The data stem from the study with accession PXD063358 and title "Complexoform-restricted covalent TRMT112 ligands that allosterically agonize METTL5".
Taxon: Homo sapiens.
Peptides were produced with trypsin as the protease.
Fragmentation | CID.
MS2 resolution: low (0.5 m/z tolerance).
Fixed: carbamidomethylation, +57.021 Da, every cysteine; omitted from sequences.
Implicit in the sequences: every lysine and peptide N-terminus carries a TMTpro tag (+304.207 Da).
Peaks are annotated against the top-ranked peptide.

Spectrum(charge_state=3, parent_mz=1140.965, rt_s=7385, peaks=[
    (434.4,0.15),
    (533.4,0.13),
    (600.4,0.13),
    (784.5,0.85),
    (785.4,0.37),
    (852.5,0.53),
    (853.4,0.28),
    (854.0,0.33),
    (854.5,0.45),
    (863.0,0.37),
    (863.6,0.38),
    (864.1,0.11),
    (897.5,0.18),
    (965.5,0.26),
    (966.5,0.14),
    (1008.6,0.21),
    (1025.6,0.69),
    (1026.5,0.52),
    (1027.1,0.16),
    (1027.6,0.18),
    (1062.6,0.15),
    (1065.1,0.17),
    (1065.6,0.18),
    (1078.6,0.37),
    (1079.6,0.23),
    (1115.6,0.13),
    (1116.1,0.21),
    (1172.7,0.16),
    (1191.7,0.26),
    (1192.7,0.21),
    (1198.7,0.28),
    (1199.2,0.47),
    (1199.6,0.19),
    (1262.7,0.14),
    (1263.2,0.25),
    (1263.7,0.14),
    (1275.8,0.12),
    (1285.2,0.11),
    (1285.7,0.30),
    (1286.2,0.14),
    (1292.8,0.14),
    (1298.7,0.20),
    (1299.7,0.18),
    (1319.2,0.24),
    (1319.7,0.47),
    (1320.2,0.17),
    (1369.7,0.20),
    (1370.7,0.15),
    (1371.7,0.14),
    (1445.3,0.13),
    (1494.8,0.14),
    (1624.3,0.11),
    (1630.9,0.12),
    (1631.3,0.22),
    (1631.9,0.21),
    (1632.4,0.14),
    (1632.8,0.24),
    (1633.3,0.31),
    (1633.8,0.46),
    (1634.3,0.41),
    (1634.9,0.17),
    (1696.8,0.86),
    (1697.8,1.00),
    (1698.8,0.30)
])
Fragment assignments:
- 600.4: y5
- 784.5: y7 +PS
- 897.5: y8 +L
- 1025.6: y9 +Q
- 1298.7: y12 +SAD
- 1369.7: y13 +A
- 1696.8: y16 +PTE
- 1065.1: y17++ +K
- 1115.6: y18++ +T
- 1285.2: y21++ +LLL
- 1445.3: y24++ +FGD
- 434.4: b1 +E
- 533.4: b2 +V
- 852.5: b5 +FGD
- 965.5: b6 +L
- 1078.6: b7 +L
- 1191.7: b8 +L
- 1292.8: b9 +T
- 863.0: b10++ +K
- 1062.6: b14++
- 1199.2: b17++ +SAD
- 1263.2: b18++ +Q
- 1319.7: b19++ +L
- 1624.3: b25++
- 1008.6: y9-NH3
- 785.4: y7 iso1
- 853.4: b5 iso1
- 966.5: b6 iso1
- 1026.5: y9 iso1
- 1079.6: b7 iso1
- 1192.7: b8 iso1
- 1299.7: y12 iso1
- 1370.7: y13 iso1
- 1697.8: y16 iso1
Possible sequences: {"EVFGDLLLTKPTEASADQLPSPSQLR": 0.99}
Mods: only the fixed ones
Elemental formula: C140[13C]14H252N34[15N]4O48
Calculated mass: 3419.8797 Da
Explained intensity: 61%
Bond coverage: 15 of 25
Taxon: Homo sapiens
Observed mass: 3419.873 Da
Stretches of unproven order: F3-D5, P11-E13, S15-D17, P20-S21, P22-L25